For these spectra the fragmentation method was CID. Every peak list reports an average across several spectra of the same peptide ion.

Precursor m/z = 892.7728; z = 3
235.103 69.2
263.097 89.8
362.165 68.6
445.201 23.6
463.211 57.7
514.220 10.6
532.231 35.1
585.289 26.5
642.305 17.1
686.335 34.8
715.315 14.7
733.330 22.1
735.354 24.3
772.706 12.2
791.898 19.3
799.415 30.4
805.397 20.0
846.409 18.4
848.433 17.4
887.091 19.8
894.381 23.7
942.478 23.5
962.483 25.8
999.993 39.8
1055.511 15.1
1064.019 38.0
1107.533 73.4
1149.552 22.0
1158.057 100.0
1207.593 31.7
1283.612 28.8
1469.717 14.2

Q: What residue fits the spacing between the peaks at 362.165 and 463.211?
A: Measured gap 101.046 versus residue mass 101.048: a match to threonine (T).

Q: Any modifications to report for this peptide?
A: No modification to report.

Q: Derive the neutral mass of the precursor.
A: Multiplying (m/z − 1.00728) by 3 gives a neutral mass of 2675.297 Da.

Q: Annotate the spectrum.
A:
585.289	y5
686.335	y6 +T
799.415	y7 +L
962.483	y8 +Y
1283.612	y11 +GTY
642.305	y11 2+
1469.717	y13 +SV
735.354	y13 2+
791.898	y14 2+ +L
848.433	y15 2+ +L
942.478	y17 2+ +TS
999.993	y18 2+ +D
1064.019	y19 2+ +Q
1107.533	y20 2+ +S
1158.057	y21 2+ +T
805.397	y22 3+ +V
263.097	b2 +DF
362.165	b3 +V
463.211	b4 +T
894.381	b8
1055.511	y19-NH3 2+
1149.552	y21-NH3 2+
445.201	b4-H2O
532.231	b5-H2O
235.103	a2
887.091	prec-NH3 3+

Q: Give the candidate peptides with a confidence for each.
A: DFVTSQDTSLLSVGTYYLTHVDSK (very strong, 99%)